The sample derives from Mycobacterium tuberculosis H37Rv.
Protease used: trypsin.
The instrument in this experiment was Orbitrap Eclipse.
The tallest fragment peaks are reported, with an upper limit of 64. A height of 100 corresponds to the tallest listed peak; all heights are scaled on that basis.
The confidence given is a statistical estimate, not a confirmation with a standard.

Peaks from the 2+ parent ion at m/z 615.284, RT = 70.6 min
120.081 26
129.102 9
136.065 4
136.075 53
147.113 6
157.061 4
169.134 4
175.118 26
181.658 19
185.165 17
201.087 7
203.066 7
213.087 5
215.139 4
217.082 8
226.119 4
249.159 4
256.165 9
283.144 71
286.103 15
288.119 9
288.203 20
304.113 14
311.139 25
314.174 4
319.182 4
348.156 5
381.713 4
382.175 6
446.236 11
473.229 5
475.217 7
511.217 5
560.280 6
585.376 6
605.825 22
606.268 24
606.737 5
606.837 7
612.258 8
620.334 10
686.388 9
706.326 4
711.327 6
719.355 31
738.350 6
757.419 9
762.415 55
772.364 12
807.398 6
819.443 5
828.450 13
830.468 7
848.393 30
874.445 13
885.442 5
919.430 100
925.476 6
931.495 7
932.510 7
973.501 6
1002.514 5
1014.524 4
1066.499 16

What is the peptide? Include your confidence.
YFAELC(+57.02)GVDR
Est. probability: 99%
Could also be: n/a

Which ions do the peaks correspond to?
120.081  immonium F
136.075  immonium Y
175.118  y1
201.087  internal AE
283.144  a2
311.139  b2
348.156  internal FAE
382.175  b3
446.236  y4
511.217  b4
606.268  y5
719.355  y6
848.393  y7
919.430  y8
1066.499  y9

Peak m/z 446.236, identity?
m/z 446.236 is labelled y4, which refers to the last 4 residues (GVDR), charge 1+.